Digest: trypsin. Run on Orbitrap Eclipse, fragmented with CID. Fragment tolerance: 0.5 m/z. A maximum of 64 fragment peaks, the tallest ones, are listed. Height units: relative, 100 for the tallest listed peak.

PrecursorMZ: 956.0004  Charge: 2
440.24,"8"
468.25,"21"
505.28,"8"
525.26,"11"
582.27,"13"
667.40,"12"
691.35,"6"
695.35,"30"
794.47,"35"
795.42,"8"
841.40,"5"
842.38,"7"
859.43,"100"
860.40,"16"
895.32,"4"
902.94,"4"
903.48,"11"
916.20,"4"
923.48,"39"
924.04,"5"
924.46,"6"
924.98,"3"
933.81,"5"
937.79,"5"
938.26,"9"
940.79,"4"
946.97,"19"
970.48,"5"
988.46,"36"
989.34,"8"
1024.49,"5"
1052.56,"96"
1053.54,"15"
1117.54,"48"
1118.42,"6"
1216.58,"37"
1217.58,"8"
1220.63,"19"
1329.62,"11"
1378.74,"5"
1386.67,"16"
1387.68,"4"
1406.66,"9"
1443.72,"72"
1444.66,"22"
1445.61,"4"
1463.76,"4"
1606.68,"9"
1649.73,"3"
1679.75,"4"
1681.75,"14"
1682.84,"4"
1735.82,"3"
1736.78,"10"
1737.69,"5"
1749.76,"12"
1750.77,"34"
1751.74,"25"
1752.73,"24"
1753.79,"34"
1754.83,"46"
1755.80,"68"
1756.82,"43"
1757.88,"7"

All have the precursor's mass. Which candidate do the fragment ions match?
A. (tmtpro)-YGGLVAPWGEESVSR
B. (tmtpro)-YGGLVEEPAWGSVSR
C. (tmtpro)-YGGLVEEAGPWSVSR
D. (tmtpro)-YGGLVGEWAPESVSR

B, sequence (tmtpro)-YGGLVEEPAWGSVSR. Ion matches (b and y): 13 for A, 21 for B, 17 for C and 13 for D.

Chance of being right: 99%
Peak annotations:
- y5, 505.28
- y6, 691.35
- y8, 859.43
- y9, 988.46
- y10, 1117.54
- y11, 1216.58
- y12, 1329.62
- y13, 1386.67
- y14, 1443.72
- b1, 468.25
- b2, 525.26
- b3, 582.27
- b4, 695.35
- b5, 794.47
- b6, 923.48
- b7, 1052.56
- b9, 1220.63
- b10, 1406.66
- b11, 1463.76
- b13, 1649.73
- b14, 1736.78
- y8-H2O, 841.40
- y8-NH3, 842.38
- y9-H2O, 970.48
- a1, 440.24
- a4, 667.40
- a7, 1024.49
- a10, 1378.74
- p-H2O 2+, 946.97
- b5 isotope, 795.42
- y8 isotope, 860.40
- y9 isotope, 989.34
- b7 isotope, 1053.54
- y10 isotope, 1118.42
- y11 isotope, 1217.58
- y13 isotope, 1387.68
- y14 isotope, 1444.66
- b14 isotope, 1737.69